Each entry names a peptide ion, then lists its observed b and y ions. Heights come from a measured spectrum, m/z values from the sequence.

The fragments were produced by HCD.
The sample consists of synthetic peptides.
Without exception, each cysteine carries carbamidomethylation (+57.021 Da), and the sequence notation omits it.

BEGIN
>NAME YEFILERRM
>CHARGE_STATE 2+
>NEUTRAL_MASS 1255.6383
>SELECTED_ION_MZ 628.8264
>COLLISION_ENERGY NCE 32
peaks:
150.058;0.010 <y1>
293.113;0.900 <b2>
306.159;0.080 <y2>
352.697;0.030 <y5(2+)>
409.239;0.060 <y6(2+)>
440.182;0.530 <b3>
462.261;0.400 <y3>
482.773;1.000 <y7(2+)>
547.295;0.130 <y8(2+)>
553.266;0.140 <b4>
554.301;0.210 <b8(2+)>
591.303;0.040 <y4>
666.350;0.030 <b5>
704.387;0.090 <y5>
795.392;0.060 <b6>
817.471;0.070 <y6>
951.493;0.080 <b7>
964.540;0.060 <y7>
END

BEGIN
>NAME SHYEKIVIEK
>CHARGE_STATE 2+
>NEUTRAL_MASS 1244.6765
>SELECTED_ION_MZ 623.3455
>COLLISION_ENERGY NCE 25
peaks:
147.113;0.180 <y1>
225.098;1.000 <b2>
276.155;0.190 <y2>
388.162;0.250 <b3>
389.239;0.130 <y3>
429.229;0.020 <b7(2+)>
485.771;0.030 <b8(2+)>
488.308;0.100 <y4>
511.300;0.050 <y8(2+)>
517.204;0.130 <b4>
550.293;0.120 <b9(2+)>
579.830;0.240 <y9(2+)>
601.392;0.080 <y5>
645.299;0.060 <b5>
729.487;0.110 <y6>
758.383;0.080 <b6>
857.452;0.140 <b7>
858.529;0.270 <y7>
970.536;0.170 <b8>
1021.593;0.930 <y8>
1099.578;0.160 <b9>
END

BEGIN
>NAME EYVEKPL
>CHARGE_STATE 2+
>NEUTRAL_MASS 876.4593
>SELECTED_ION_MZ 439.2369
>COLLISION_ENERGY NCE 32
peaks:
132.102;0.030 <y1>
229.155;1.000 <y2>
293.113;0.050 <b2>
293.184;0.080 <y5(2+)>
357.250;0.280 <y3>
374.716;0.020 <y6(2+)>
486.292;0.250 <y4>
585.361;0.140 <y5>
END

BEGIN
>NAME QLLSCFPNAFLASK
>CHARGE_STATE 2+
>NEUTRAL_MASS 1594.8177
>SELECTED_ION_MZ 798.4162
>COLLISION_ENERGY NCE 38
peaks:
147.113;0.326 <y1>
234.145;0.561 <y2>
242.150;0.755 <b2>
305.182;0.531 <y3>
355.234;0.551 <b3>
418.266;0.500 <y4>
442.266;0.071 <b4>
565.334;0.388 <y5>
602.297;0.010 <b5>
636.372;0.204 <y6>
749.365;0.010 <b6>
750.414;0.122 <y7>
847.467;1.000 <y8>
994.536;0.275 <y9>
1154.566;0.071 <y10>
1241.598;0.173 <y11>
1354.682;0.082 <y12>
END

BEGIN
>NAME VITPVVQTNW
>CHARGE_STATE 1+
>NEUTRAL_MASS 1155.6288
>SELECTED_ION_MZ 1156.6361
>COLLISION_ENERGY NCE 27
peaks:
205.097;0.050 <y1>
213.160;0.040 <b2>
314.207;0.140 <b3>
319.140;0.110 <y2>
411.260;0.060 <b4>
420.188;0.130 <y3>
510.329;0.270 <b5>
548.246;0.300 <y4>
609.397;0.400 <b6>
647.315;0.190 <y5>
737.456;0.340 <b7>
838.503;0.200 <b8>
843.436;1.000 <y7>
944.484;0.350 <y8>
952.546;0.100 <b9>
END

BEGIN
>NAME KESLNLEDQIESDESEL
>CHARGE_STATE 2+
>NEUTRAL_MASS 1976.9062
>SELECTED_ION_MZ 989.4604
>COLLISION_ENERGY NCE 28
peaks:
132.102;0.090 <y1>
258.145;0.130 <b2>
261.145;0.200 <y2>
345.177;0.100 <b3>
348.177;0.440 <y3>
458.261;0.300 <b4>
465.232;0.020 <b8(2+)>
477.219;0.100 <y4>
529.262;0.120 <b9(2+)>
572.304;0.250 <b5>
585.804;0.120 <b10(2+)>
592.246;0.080 <y5>
650.325;0.220 <b11(2+)>
679.278;0.250 <y6>
685.388;0.690 <b6>
693.841;0.070 <b12(2+)>
751.354;0.300 <b13(2+)>
808.321;0.280 <y7>
814.430;0.670 <b7>
815.876;0.280 <b14(2+)>
859.392;0.180 <b15(2+)>
921.405;0.140 <y8>
923.913;0.130 <b16(2+)>
929.457;0.530 <b8>
1049.463;0.050 <y9>
1057.516;0.620 <b9>
1170.600;1.000 <b10>
1299.643;0.570 <b11>
1386.675;0.100 <b12>
1501.702;0.060 <b13>
END

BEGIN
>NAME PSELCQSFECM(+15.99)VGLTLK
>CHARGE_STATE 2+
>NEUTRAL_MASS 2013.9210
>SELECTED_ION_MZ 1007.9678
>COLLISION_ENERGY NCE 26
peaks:
147.113;0.140 <y1>
185.092;0.130 <b2>
260.197;0.170 <y2>
314.135;0.580 <b3>
361.245;0.700 <y3>
427.219;0.680 <b4>
531.350;0.660 <y5>
587.249;0.440 <b5>
630.419;0.140 <y6>
715.308;0.500 <b6>
937.485;0.520 <y8>
1066.527;0.540 <y9>
1078.451;0.160 <b9>
1213.596;0.610 <y10>
1300.628;1.000 <y11>
1428.686;0.710 <y12>
1588.717;0.770 <y13>
1654.691;0.140 <b14>
1701.801;0.170 <y14>
END

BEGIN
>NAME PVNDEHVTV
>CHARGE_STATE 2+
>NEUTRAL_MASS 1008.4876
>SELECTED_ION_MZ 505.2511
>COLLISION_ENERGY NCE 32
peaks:
110.071;0.430 <imm. H>
118.086;0.090 <y1>
197.128;0.370 <b2>
219.134;0.450 <y2>
228.134;0.010 <y4(2+)>
311.171;0.090 <b3>
318.202;0.020 <y3>
346.654;1.000 <b6(2+)>
396.188;0.180 <b7(2+)>
426.198;0.220 <b4>
446.712;0.190 <b8(2+)>
455.261;0.130 <y4>
555.241;0.400 <b5>
584.304;0.050 <y5>
692.300;0.890 <b6>
699.331;0.050 <y6>
791.368;0.120 <b7>
813.374;0.340 <y7>
892.416;0.020 <b8>
912.442;0.170 <y8>
END

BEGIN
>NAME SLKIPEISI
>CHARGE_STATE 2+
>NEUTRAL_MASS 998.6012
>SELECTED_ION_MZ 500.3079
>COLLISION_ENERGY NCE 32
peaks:
132.102;0.750 <y1>
201.123;0.240 <b2>
219.134;1.000 <y2>
329.218;0.170 <b3>
334.703;0.050 <b6(2+)>
442.302;0.610 <b4>
558.313;0.150 <y5>
668.398;0.650 <b6>
781.482;0.210 <b7>
799.492;0.060 <y7>
868.514;0.060 <b8>
END

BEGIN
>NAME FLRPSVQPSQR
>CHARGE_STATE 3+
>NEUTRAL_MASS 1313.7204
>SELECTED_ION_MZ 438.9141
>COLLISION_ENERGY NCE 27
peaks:
175.119;0.040 <y1>
244.135;0.140 <y4(2+)>
261.160;0.020 <b2>
301.176;0.030 <b5(2+)>
303.178;0.020 <y2>
350.711;0.050 <b6(2+)>
390.210;0.080 <y3>
414.740;0.080 <b7(2+)>
417.261;0.050 <b3>
487.262;1.000 <y4>
527.791;0.080 <y9(2+)>
584.333;0.060 <y10(2+)>
601.346;0.190 <b5>
615.321;0.050 <y5>
700.414;0.330 <b6>
828.473;0.060 <b7>
END

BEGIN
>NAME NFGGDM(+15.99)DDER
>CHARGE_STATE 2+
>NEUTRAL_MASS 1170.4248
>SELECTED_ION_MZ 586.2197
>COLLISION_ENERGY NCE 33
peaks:
175.119;0.100 <y1>
262.119;0.250 <b2>
304.162;0.430 <y2>
319.140;0.050 <b3>
341.129;0.020 <y5(2+)>
398.643;0.020 <y6(2+)>
419.188;0.120 <y3>
427.153;0.040 <y7(2+)>
455.664;0.060 <y8(2+)>
529.198;0.120 <y9(2+)>
534.215;0.150 <y4>
681.251;0.150 <y5>
796.278;0.070 <y6>
853.299;0.240 <y7>
910.321;1.000 <y8>
1057.389;0.020 <y9>
END

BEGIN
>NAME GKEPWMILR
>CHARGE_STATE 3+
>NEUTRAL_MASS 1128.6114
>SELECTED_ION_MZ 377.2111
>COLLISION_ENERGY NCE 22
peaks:
175.119;0.110 <y1>
186.124;0.090 <b2>
201.147;0.070 <y3(2+)>
266.667;0.060 <y4(2+)>
288.203;0.390 <y2>
299.653;0.150 <b5(2+)>
315.166;0.070 <b3>
365.173;0.060 <b6(2+)>
401.287;1.000 <y3>
408.233;0.020 <y6(2+)>
412.219;0.080 <b4>
421.715;0.010 <b7(2+)>
532.328;0.630 <y4>
598.298;0.250 <b5>
718.407;0.020 <y5>
729.339;0.120 <b6>
END

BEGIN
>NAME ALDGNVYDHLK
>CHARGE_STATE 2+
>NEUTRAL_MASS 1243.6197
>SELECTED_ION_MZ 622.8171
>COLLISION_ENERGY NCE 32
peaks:
147.113;0.120 <y1>
185.128;0.440 <b2>
260.197;0.090 <y2>
300.155;0.120 <b3>
357.177;0.020 <b4>
397.256;0.330 <y3>
444.732;0.020 <y7(2+)>
471.220;0.030 <b5>
473.243;0.080 <y8(2+)>
512.283;0.190 <y4>
530.757;0.120 <y9(2+)>
570.288;0.050 <b6>
587.299;0.060 <y10(2+)>
675.346;0.590 <y5>
774.414;0.260 <y6>
888.457;0.130 <y7>
945.479;0.380 <y8>
985.437;0.020 <b9>
1060.506;1.000 <y9>
1098.521;0.020 <b10>
1173.590;0.020 <y10>
END